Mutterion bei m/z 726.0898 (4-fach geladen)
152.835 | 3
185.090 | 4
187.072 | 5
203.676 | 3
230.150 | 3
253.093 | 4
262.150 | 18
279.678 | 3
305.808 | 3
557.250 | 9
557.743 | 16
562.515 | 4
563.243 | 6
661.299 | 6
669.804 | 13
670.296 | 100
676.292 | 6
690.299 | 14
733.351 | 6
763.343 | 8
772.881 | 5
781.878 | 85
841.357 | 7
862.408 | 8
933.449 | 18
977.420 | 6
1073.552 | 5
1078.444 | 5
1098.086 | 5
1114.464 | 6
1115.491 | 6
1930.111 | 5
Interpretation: FEDHEVGWLPETQPQGSMNLDSGSLK [0.35]
Measured neutral mass: 2900.330 Da
Matched peaks: 781.878: y15^2+; 557.250: b9^2+; 670.296: b11^2+; 772.881: y15-18^2+; 661.299: b11-18^2+; 253.093: internal-DH

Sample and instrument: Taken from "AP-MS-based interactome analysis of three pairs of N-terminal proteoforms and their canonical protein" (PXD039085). The specimen is from Homo sapiens. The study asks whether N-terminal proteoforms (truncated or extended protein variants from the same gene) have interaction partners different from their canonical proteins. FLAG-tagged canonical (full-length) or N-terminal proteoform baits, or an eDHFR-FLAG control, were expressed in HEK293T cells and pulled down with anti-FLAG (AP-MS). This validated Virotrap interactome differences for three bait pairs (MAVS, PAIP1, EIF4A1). The sample: strain: HEK293T; material: cells (anti-FLAG pull-down from lysate); treatment: bait EIF4A1-FLAG canonical (full-length). enzyme=trypsin. Recorded with HCD fragmentation (instrument: Q Exactive HF).